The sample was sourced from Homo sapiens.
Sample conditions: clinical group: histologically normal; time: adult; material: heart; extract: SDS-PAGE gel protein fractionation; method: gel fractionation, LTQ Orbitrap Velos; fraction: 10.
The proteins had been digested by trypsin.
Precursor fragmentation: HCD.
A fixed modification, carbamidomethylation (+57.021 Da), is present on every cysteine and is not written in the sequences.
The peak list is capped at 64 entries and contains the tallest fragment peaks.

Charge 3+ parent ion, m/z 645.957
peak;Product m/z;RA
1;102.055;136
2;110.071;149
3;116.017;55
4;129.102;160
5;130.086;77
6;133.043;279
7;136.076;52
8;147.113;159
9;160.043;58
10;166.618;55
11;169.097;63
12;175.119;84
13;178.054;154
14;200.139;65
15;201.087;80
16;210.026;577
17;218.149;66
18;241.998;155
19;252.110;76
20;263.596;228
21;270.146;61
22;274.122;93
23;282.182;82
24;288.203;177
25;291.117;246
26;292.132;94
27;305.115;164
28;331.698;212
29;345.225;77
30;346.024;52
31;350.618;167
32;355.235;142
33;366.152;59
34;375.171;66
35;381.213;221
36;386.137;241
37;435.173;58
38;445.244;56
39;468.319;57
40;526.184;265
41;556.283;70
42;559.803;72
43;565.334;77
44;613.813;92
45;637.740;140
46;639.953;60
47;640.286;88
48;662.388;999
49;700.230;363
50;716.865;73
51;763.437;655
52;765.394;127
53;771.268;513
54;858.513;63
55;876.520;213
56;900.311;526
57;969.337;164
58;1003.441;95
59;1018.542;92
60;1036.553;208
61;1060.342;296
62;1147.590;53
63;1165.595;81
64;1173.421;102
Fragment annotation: y1 +K at 147.11 | y2 +A at 218.15 | y3 +Y at 381.21 | y5 +AI at 565.33 | y6 +P at 662.39 | y6(2+) at 331.70 | y7 +T at 763.44 | y8 +L at 876.52 | y9 +C at 1036.55 | y10 +E at 1165.60 | b5 at 700.23 | b5(2+) at 350.62 | b6 +A at 771.27 | b6(2+) at 386.14 | b7 +E at 900.31 | b8 +C at 1060.34 | b9 +L at 1173.42 | b10(2+) +T at 637.74 | y1-18 at 129.10 | y1-17 at 130.09 | y2-18 at 200.14 | y8-18 at 858.51 | y9-18 at 1018.54 | y10-18 at 1147.59 | p-18(3+) at 639.95 | p-17(3+) at 640.29 | internal-PA at 169.10 | internal-AE at 201.09 | internal-TPA at 270.15 | internal-CL at 274.12 | internal-PAI at 282.18 | internal-CLT at 375.17 | internal-PAIY at 445.24 | immonium E at 102.06 | immonium H at 110.07 | immonium C(cam) at 133.04 | immonium Y at 136.08
Top hit: (carb)-HNNCMAECLTPAIYAK (confidence 99%)
Modified residues: carbamylation on the N-terminus
Calculated monoisotopic mass: 1934.8437 Da
Cleavages seen: 10 of 15